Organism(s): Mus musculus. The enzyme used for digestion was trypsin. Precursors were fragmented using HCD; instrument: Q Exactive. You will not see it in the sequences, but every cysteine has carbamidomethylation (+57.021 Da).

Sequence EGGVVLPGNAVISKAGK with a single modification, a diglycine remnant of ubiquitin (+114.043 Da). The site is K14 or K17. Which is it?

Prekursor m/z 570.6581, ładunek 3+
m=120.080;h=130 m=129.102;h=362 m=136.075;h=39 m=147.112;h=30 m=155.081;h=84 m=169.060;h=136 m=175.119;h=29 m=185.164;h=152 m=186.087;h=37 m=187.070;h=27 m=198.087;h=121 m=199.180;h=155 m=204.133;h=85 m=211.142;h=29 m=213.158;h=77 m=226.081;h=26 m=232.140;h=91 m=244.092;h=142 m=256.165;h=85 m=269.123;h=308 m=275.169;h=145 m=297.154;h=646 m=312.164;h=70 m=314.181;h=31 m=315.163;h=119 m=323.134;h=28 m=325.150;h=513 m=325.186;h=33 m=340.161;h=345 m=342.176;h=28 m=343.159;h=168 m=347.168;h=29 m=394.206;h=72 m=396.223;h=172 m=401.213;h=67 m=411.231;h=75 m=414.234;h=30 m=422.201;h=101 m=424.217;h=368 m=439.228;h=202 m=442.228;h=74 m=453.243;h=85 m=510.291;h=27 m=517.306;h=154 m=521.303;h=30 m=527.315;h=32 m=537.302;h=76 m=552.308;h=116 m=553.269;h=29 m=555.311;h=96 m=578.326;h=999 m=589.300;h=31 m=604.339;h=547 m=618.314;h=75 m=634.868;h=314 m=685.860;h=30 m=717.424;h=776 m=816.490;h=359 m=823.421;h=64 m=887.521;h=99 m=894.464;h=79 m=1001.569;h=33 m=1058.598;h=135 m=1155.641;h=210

The assignment to K14 agrees with y1+ at 147.112, y2+ at 204.133 and y3+ at 275.169, while the assignment to K17 does not. The site is K14, and the peptide is written EGGVVLPGNAVISK[GG]AGK.

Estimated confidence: near certain, 99%
Interpreted peaks:
147.112 → y1+
204.133 → y2+
275.169 → y3+
517.306 → y4+
604.339 → y5+
717.424 → y6+
816.490 → y7+
887.521 → y8+
1001.569 → y9+
1058.598 → y10+
1155.641 → y11+
578.326 → y11++
634.868 → y12++
187.070 → b2+
244.092 → b3+
343.159 → b4+
442.228 → b5+
555.311 → b6+
823.421 → b9+
894.464 → b10+
129.102 → y1-H2O+
169.060 → b2-H2O+
226.081 → b3-H2O+
325.150 → b4-H2O+
424.217 → b5-H2O+
537.302 → b6-H2O+
315.163 → a4+
414.234 → a5+
527.315 → a6+
155.081 → internal PG
185.164 → internal VL-CO
186.087 → internal NA
211.142 → internal LP
213.158 → internal VL
256.165 → internal GVV
269.123 → internal PGN
314.181 → internal K[GG]A
340.161 → internal PGNA
342.176 → internal GNAV
401.213 → internal SK[GG]A
439.228 → internal PGNAV
552.308 → internal PGNAVI